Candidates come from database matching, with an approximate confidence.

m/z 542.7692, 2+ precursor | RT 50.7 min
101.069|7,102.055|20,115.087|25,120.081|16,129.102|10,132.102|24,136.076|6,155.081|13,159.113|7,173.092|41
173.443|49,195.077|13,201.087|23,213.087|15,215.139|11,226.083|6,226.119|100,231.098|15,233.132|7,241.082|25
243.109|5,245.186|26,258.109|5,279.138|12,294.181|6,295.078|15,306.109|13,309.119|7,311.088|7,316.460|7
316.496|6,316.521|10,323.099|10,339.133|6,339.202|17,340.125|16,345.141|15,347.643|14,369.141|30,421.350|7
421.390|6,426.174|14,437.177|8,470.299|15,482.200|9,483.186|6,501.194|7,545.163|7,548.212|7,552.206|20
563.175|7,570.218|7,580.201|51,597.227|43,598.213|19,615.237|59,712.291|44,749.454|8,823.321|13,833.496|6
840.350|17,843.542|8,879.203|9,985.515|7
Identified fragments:
mz,ion
102.055,a1
132.102,y1
231.098,a2
241.082,b2-H2O
245.186,y2
339.202,PQI internal
369.141,b3-H2O
470.299,y4
483.186,b4-H2O
501.194,b4
597.227,b5-H2O
598.213,b5-NH3
615.237,b5
712.291,b6
823.321,b7-NH3
840.350,b7
Call: EEQNNPQIL
P(correct): 0.99
PTMs: none
Chemical formula: C45H73N13O18
Mass error: +3.9 ppm
Bond coverage: 5 of 8
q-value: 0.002
Organism: Homo sapiens
Measured neutral mass: 1083.524 Da

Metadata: The sample under study is from Homo sapiens. A protease was not used on the sample before the peptides were measured. Instrument used: Orbitrap Fusion.